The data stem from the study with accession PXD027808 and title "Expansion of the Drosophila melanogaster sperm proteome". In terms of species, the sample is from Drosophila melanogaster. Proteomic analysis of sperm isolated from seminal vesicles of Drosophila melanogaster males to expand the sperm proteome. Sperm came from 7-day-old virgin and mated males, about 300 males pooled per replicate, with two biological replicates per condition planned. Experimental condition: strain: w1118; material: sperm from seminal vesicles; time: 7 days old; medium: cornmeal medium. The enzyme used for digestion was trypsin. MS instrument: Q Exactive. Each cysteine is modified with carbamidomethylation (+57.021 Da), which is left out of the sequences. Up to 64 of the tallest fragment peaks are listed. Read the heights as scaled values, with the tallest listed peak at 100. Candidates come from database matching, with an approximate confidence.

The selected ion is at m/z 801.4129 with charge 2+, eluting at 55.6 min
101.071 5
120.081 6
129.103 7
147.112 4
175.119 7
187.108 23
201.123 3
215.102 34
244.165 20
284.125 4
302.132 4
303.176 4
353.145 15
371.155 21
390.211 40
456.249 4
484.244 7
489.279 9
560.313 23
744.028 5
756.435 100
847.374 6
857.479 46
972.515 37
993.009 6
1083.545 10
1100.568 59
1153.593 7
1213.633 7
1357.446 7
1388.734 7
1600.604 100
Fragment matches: y1 +R = 175.12 | y2 +Q = 303.18 | y3 +S = 390.21 | y4 +V = 489.28 | y5 +A = 560.31 | y7 +PV = 756.44 | y8 +T = 857.48 | y9 +D = 972.52 | y10 +Q = 1100.57 | y11 +L = 1213.63 | b2 +DV = 215.10 | b3 +S = 302.13 | y10-NH3 = 1083.55 | b3-H2O = 284.13 | b4-H2O = 371.16 | b5-H2O = 484.24 | a2 = 187.11 | int(SL) = 201.12 | imm Q = 101.07
Proposed peptide: DVSSLQDTPVAVSQR (0.99)
Modifications: none; Formula: C66H112N20O26; Theoretical neutral mass: 1600.8057 Da; Bonds covered: 12 of 14; Taxon: Drosophila melanogaster; Observed mass: 1600.811 Da